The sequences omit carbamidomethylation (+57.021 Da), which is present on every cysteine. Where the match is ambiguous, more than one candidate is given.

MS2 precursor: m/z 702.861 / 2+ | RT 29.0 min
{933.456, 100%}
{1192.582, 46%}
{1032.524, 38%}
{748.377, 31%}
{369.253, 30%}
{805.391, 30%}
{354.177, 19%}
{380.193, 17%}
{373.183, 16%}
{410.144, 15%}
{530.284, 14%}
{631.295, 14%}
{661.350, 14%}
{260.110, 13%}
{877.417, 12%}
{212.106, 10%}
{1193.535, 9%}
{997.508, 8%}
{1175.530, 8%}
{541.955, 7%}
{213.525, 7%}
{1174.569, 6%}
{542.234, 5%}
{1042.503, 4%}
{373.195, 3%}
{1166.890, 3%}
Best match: IVCVGAGSAGMGVAR
Certainty: 90%
PTMs: only the fixed ones
Elemental formula: C57H101N19O18S2
Calculated monoisotopic mass: 1403.7013 Da
Explained intensity: 48%
Bonds covered: 5 of 14
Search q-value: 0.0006
Species: Chlamydomonas reinhardtii
Precursor neutral mass: 1403.707 Da
Order not shown by the fragments: I1-C3, G5-A6, A9-R15
Identified fragments: {"933.456": "y11", "1032.524": "y12", "748.377": "y8", "805.391": "y9", "661.350": "y7", "1175.530": "y13-17", "1174.569": "y13-18", "373.195": "b3"}

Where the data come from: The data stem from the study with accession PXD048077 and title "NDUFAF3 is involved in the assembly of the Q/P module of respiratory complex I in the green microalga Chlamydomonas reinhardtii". The sample material stems from Chlamydomonas reinhardtii. Sample conditions: material: purified mitochondria; extract: immunoprecipitation eluate. Digest: trypsin. Which instrument? Q Exactive.